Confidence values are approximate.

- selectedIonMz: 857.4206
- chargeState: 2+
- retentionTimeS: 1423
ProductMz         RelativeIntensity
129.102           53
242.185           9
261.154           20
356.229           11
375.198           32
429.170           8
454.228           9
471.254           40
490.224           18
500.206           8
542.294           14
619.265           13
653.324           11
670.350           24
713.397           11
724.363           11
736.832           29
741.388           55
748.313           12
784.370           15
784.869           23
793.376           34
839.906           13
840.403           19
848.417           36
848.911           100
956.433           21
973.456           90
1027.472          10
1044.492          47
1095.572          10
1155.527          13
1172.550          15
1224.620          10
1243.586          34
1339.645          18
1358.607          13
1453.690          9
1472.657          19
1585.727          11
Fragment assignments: 261.154: y2 +NK, 375.198: y3 +N, 490.224: y4 +D, 619.265: y5 +E, 748.313: y6 +E, 973.456: y8 +PK, 1044.492: y9 +A, 1172.550: y10 +Q, 1243.586: y11 +A, 1358.607: y12 +D, 1472.657: y13 +N, 736.832: y13^2, 1585.727: y14 +L, 793.376: y14^2, 242.185: b2 +KL, 356.229: b3 +N, 471.254: b4 +D, 542.294: b5 +A, 670.350: b6 +Q, 741.388: b7 +A, 1095.572: b10 +PKE, 1224.620: b11 +E, 1339.645: b12 +D, 1453.690: b13 +N, 784.370: b14^2 +N, 129.102: y1-18, 956.433: y8-17, 1027.472: y9-17, 1155.527: y10-17, 454.228: b4-17, 653.324: b6-17, 724.363: b7-17, 713.397: a7, 848.417: precursor-18^2, 848.911: precursor-17^2, 429.170: int NDAQ, 784.869: b14^2 13C
Top candidate: KLNDAQAPKEEDNNK
Reliability: secure, 99%
Mods: none | Chemical formula: C70H116N22O28 | Backbone bonds with an ion: 13 of 14 | Source protein: Immunoglobulin G-binding protein A (spa, P38507) | Order not shown by the fragments: P8-K9

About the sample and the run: Enzyme: trypsin. The fragments were produced by HCD.